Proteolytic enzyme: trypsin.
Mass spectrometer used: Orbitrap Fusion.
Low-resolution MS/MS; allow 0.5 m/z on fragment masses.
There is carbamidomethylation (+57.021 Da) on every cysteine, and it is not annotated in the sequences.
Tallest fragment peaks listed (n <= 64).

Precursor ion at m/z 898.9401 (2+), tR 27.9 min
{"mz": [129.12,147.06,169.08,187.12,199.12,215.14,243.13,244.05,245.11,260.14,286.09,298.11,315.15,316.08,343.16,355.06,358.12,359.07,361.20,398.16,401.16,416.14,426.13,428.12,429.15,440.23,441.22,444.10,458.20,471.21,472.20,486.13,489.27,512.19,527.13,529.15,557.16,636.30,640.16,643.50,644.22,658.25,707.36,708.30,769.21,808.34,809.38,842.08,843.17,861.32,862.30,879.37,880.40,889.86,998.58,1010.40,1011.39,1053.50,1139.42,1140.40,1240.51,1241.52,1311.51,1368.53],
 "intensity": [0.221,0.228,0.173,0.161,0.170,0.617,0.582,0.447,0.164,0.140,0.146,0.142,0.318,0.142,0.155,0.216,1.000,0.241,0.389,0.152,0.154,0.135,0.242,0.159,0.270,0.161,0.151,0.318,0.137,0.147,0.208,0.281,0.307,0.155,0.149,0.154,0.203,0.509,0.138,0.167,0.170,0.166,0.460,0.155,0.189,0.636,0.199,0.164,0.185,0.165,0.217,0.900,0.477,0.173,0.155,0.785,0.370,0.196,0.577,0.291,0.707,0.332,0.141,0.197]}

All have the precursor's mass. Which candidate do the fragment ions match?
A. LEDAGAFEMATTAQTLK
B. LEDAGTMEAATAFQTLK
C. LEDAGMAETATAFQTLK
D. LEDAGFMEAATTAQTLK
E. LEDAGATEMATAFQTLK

Candidate E. The counts of b and y ions that match are 13 for A, 16 for B, 16 for C, 11 for D and 21 for E.

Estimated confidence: very high
Fragment assignments: 129.12 -> y1-18, 147.06 -> y1, 215.14 -> a2, 243.13 -> b2, 260.14 -> y2, 343.16 -> y3-18, 358.12 -> b3, 359.07 -> b3 13C, 361.20 -> y3, 401.16 -> a4, 429.15 -> b4, 440.23 -> y8(2+), 458.20 -> a5, 471.21 -> y4-18, 472.20 -> y4-17, 486.13 -> b5, 489.27 -> y4, 529.15 -> a6, 557.16 -> b6, 636.30 -> y5, 640.16 -> b7-18, 658.25 -> b7, 707.36 -> y6, 708.30 -> y6 13C, 808.34 -> y7, 809.38 -> y7 13C, 879.37 -> y8, 880.40 -> y8 13C, 889.86 -> parent-18(2+), 1010.40 -> y9, 1011.39 -> y9 13C, 1139.42 -> y10, 1140.40 -> y10 13C, 1240.51 -> y11, 1241.52 -> y11 13C, 1311.51 -> y12, 1368.53 -> y13